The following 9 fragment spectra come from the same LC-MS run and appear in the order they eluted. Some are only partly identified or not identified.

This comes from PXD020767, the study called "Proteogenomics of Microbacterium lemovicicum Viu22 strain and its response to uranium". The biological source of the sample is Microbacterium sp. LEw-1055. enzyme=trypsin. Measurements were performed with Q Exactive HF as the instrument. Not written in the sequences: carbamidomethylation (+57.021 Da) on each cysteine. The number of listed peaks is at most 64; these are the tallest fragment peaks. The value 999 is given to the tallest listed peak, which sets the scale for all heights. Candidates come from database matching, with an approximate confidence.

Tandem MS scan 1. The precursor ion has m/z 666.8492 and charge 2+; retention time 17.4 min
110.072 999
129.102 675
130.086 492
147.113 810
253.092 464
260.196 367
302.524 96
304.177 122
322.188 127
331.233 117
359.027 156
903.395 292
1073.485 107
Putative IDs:
- AIHDHEEAVALK, fairly confident
Mods: none; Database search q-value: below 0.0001; Neutral mass: 1331.684 Da
Fragment annotation: immonium H (110.072), y1-H2O+ (129.102), y1-NH3+ (130.086), y1+ (147.113), internal-HD (253.092), y2+ (260.196), b3-H2O+ (304.177), b3+ (322.188), y3+ (331.233), b8+ (903.395), b10+ (1073.485)

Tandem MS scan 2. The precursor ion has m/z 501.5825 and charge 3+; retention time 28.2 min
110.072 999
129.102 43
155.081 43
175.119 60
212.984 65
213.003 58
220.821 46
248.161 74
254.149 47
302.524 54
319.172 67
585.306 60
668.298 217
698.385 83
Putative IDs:
- DREIALHGYESGR, fairly confident
Mods: none; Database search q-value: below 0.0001; Neutral mass: 1501.726 Da
Fragment annotation: immonium H (110.072), y1+ (175.119), y3+ (319.172), b5+ (585.306), y6+ (668.298), b6+ (698.385)

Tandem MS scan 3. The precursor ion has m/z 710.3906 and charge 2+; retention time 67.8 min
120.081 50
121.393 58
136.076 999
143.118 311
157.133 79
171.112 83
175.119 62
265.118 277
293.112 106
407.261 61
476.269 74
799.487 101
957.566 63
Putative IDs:
- AVYEGTPLLTVEK, fairly confident
Mods: none; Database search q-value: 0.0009; Neutral mass: 1418.767 Da
Fragment annotation: immonium Y (136.076), a2+ (143.118), b2+ (171.112), internal-YE-CO (265.118), internal-YE (293.112), y4+ (476.269), y7+ (799.487), y9+ (957.566)

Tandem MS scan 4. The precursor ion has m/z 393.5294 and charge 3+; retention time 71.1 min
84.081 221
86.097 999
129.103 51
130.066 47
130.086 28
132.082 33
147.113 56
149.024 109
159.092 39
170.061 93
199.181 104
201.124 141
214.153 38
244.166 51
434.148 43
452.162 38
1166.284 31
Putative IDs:
- KLYDDDQGPK, tentative
Neutral mass: 1177.566 Da
Fragment annotation: immonium K-NH3 (84.081), immonium L/I (86.097), y1-H2O+ (129.103), y1-NH3+ (130.086), y1+ (147.113), y2+ (244.166)

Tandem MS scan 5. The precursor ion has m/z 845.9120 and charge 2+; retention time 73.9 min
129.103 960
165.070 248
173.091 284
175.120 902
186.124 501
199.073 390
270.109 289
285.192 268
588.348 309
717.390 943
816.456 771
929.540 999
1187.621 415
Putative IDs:
- ESATDEEIVEAAVATR, fairly confident
Mods: none; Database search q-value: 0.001; Neutral mass: 1689.809 Da
Fragment annotation: internal-AT (173.091), y1+ (175.120), b2-H2O+ (199.073), b3-H2O+ (270.109), y6+ (588.348), y7+ (717.390), y8+ (816.456), y9+ (929.540), y11+ (1187.621)

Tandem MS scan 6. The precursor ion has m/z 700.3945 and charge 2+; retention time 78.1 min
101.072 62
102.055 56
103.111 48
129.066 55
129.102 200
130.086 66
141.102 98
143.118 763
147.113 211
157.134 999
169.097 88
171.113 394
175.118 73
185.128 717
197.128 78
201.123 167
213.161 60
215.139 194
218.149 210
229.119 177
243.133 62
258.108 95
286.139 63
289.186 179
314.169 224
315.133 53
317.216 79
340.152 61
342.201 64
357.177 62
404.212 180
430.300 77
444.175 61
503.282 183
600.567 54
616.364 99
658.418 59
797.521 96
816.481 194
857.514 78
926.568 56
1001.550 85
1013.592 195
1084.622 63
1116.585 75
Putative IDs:
- GLLDGQTVIVDAAK, confident
Mods: none; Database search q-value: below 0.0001; Neutral mass: 1398.774 Da
Fragment annotation: immonium Q (101.072), y1-H2O+ (129.102), y1-NH3+ (130.086), a2+ (143.118), y1+ (147.113), b2+ (171.113), y2-NH3+ (201.123), y2+ (218.149), internal-DAA (258.108), internal-LDG (286.139), y3+ (289.186), internal-LLD (342.201), internal-VDAA (357.177), y4+ (404.212), y5+ (503.282), y6+ (616.364), y8+ (816.481), y10+ (1001.550), y11+ (1116.585)

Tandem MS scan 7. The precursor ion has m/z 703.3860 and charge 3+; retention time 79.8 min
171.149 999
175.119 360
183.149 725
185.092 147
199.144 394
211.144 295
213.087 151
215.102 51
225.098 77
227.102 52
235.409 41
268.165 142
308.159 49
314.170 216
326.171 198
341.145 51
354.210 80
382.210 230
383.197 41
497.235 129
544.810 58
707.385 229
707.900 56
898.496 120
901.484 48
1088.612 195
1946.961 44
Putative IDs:
- VVDPLGNPIDGLGTVATTGRR, fairly confident
Mods: none; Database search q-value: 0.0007; Neutral mass: 2107.136 Da
Fragment annotation: a2+ (171.149), y1+ (175.119), internal-PL-CO (183.149), internal-DP-CO (185.092), b2+ (199.144), internal-PL (211.144), internal-DP (213.087), internal-VD (215.102), internal-PLG (268.165), b3+ (314.170), internal-DPL (326.171), internal-PLGN (382.210), y11++ (544.810), y14++ (707.385), y9-NH3+ (901.484), y11+ (1088.612)

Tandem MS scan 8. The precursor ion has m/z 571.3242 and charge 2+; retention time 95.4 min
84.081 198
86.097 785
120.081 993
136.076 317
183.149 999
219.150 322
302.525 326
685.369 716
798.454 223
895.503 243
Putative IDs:
- FVPISFLYR, fairly confident
Mods: none; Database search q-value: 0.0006; Neutral mass: 1140.634 Da
Fragment annotation: immonium L/I (86.097), immonium F (120.081), immonium Y (136.076), a2+ (219.150), y5+ (685.369), y6+ (798.454), y7+ (895.503)

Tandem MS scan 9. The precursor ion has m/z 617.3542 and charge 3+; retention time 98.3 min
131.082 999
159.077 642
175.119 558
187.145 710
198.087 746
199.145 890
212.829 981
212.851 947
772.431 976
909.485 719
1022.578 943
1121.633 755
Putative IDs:
- ASGTTIVVVLHDLNLAAR, fairly confident
Mods: none; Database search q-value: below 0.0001; Neutral mass: 1849.041 Da
Fragment annotation: a2+ (131.082), b2+ (159.077), y1+ (175.119), b3-H2O+ (198.087), internal-VV (199.145), y7+ (772.431), y8+ (909.485), y9+ (1022.578), y10+ (1121.633)